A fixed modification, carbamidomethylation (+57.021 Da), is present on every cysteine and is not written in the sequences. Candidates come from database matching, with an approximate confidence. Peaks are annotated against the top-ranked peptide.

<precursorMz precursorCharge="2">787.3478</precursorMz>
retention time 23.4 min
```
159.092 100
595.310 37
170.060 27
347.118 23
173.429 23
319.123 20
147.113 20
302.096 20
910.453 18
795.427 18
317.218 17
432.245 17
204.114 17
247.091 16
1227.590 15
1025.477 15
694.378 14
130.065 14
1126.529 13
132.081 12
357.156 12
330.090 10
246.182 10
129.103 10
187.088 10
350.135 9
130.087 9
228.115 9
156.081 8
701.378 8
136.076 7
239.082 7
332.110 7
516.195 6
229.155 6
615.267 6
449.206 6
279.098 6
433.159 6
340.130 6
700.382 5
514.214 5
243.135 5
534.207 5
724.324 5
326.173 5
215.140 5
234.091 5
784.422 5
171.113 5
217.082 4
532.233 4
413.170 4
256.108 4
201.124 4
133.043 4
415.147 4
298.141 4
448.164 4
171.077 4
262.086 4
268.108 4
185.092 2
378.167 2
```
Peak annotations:
147.113  y1+
246.182  y2+
317.218  y3+
432.245  y4+
595.310  y5+
694.378  y6+
795.427  y7+
910.453  y8+
1025.477  y9+
1126.529  y10+
347.118  b2+
448.164  b3+
129.103  y1-H2O+
130.087  y1-NH3+
229.155  y2-NH3+
319.123  a2+
171.113  int AV
201.124  int TV
217.082  int TD
234.091  int CT-CO
262.086  int CT
279.098  int YD
332.110  int TDD
350.135  int YDA
378.167  int VYD
433.159  int TTDD
449.206  int VYDA
133.043  imm(C(cam))
136.076  imm(Y)
159.092  imm(W)
Likeliest peptide: WCTTDDTVYDAVK [0.99]
Modified residues: only the fixed ones; Calculated mass: 1572.6766 Da; Explained intensity: 59%; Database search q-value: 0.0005; Precursor neutral mass: 1572.681 Da; Cleavage: one end was not made by the enzyme; Residues the ladder does not order: W1-C2

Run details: The sample originates from Arabidopsis thaliana. Recorded for this sample: strain: T87 cell line; material: cultured cells; genotype: stably expressing 3xFLAG-10xHis-NRPE1 and GFP; extract: anti-FLAG affinity purified Pol V complex; medium: JPL3 medium. Digestion protease: trypsin. Recorded with HCD fragmentation (instrument: Q Exactive).